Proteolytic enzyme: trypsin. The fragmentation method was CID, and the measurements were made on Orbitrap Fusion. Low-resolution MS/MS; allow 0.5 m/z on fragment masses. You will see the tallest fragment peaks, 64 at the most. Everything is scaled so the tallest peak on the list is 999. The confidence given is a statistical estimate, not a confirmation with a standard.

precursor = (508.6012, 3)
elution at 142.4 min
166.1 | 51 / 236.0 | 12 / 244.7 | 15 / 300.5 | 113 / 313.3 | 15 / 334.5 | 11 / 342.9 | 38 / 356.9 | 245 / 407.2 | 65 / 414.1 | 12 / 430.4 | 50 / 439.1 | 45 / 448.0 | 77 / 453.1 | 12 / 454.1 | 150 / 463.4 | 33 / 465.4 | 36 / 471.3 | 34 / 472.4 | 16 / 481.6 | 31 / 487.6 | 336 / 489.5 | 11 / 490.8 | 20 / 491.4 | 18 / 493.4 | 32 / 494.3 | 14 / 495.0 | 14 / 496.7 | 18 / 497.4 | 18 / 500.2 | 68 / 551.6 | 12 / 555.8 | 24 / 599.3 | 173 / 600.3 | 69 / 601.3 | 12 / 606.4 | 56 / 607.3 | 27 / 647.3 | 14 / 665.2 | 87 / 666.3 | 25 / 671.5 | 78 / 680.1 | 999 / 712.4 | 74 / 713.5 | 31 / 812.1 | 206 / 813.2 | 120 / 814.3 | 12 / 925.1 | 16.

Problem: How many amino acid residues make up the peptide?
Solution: The peptide has 10 residues.

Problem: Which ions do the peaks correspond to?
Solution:
| m/z | ion |
|---|---|
| 166.1 | y1 |
| 665.2 | y5 |
| 812.1 | y6 |
| 463.4 | y7²⁺ |
| 471.3 | b2 |
| 599.3 | b3 |
| 300.5 | b3²⁺ |
| 712.4 | b4 |
| 356.9 | b4²⁺ |
| 430.4 | b5²⁺ |
| 487.6 | b6²⁺ |
| 555.8 | b7²⁺ |
| 606.4 | b8²⁺ |
| 680.1 | b9²⁺ |
| 454.1 | y7-H2O²⁺ or b2-NH3 |
| 600.3 | b3 13C |
| 666.3 | y5 13C |
| 713.5 | b4 13C |
| 813.2 | y6 13C |

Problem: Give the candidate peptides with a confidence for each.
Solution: [+229.1629]-LQQLFNHTM[+15.9949]F, 99%

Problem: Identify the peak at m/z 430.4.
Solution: The peak at m/z 430.4 is assigned to b5²⁺, which represents the first 5 residues (LQQLF), charge 2+.

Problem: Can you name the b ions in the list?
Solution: b2, b3, b4, b5, b6, b7, b8 and b9.